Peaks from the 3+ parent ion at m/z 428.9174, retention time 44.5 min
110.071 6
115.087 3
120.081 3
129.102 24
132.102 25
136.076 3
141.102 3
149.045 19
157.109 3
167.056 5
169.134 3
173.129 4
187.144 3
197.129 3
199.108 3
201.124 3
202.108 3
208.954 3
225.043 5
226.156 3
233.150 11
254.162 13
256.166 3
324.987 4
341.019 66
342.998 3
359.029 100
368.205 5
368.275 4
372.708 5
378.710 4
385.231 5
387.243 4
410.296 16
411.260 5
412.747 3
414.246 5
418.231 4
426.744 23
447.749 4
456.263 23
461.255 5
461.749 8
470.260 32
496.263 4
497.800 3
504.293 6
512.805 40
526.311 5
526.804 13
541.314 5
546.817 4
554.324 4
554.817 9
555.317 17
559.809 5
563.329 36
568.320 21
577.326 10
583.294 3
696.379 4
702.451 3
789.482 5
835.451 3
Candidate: RPNQSLRSITL (prob. 99%)
Modified residues: none
Calculated monoisotopic mass: 1283.7310 Da
Explained intensity: 28%
Organism: Homo sapiens
Observed mass: 1283.730 Da
Ion assignments:
| m/z | ion |
|---|---|
| 132.10 | y_1 |
| 233.15 | y_2 |
| 254.16 | b_2 |
| 368.21 | b_3 |
| 418.23 | b_7-17^2 |
| 426.74 | b_7^2 |
| 461.26 | b_8-18^2 |
| 461.75 | b_8-17^2 |
| 470.26 | b_8^2 |
| 496.26 | b_4 |
| 526.80 | b_9^2 |
| 568.32 | b_10-18^2 |
| 577.33 | b_10^2 |
| 583.29 | b_5 |
| 696.38 | b_6 |
| 702.45 | y_6 |
| 789.48 | y_7 |
| 835.45 | b_7-17 |

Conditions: The sample derives from Homo sapiens. Sample conditions: clinical group: metastatic ovarian cancer; extract: HLA class I immunopeptidome. Peptides analyzed as is, no protease digest. Spectra were acquired by HCD fragmentation; the instrument was Orbitrap Eclipse.